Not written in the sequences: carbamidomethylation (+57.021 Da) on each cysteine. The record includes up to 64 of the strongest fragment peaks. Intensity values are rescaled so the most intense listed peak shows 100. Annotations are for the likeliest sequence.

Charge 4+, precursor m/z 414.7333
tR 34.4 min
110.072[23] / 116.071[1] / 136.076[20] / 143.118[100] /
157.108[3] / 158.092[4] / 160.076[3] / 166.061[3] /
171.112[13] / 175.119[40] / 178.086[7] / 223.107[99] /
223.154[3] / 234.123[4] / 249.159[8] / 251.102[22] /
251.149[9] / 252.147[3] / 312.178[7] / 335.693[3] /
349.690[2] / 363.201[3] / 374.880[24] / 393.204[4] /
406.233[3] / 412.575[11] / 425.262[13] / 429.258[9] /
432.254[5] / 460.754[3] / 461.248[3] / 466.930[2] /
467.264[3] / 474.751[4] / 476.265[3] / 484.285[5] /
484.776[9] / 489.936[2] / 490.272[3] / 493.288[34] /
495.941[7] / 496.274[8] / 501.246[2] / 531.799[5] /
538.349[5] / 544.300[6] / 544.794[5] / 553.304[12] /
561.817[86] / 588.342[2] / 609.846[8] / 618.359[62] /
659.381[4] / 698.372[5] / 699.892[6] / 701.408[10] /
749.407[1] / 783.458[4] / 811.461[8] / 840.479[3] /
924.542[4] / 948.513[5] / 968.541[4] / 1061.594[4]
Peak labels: 175.119 (y1) | 312.178 (y2) | 425.262 (y3) | 538.349 (y4) | 701.408 (y5) | 429.258 (y6^2+) | 493.288 (y7^2+) | 561.817 (y8^2+) | 374.880 (y8^3+) | 618.359 (y9^2+) | 412.575 (y9^3+) | 699.892 (y10^2+) | 466.930 (y10^3+) | 495.941 (y11^3+) | 171.112 (b2) | 157.108 (y1-H2O) | 158.092 (y1-NH3) | 840.479 (y6-NH3) | 968.541 (y7-NH3) | 484.776 (y7-NH3^2+) | 553.304 (y8-NH3^2+) | 609.846 (y9-NH3^2+) | 143.118 (a2) | 223.107 (internal SY-CO) | 223.154 (internal IH-CO) | 251.102 (internal SY) | 251.149 (internal IH) | 501.246 (internal SYIH) | 110.072 (immonium H) | 136.076 (immonium Y) | 467.264 (y10^3+ iso1) | 496.274 (y11^3+ iso1)
Leading candidate: GLSYIHQRYILHR [high]
Chemical formula: C76H118N24O18
Bonds covered: 11 of 12
Protein: Cyclin-dependent kinase 14 (CDK14, O94921)
Organism: Homo sapiens
Neutral mass: 1654.904 Da

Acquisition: This sample is of Homo sapiens origin. The enzyme used for digestion was trypsin. Note that fragmentation was by HCD.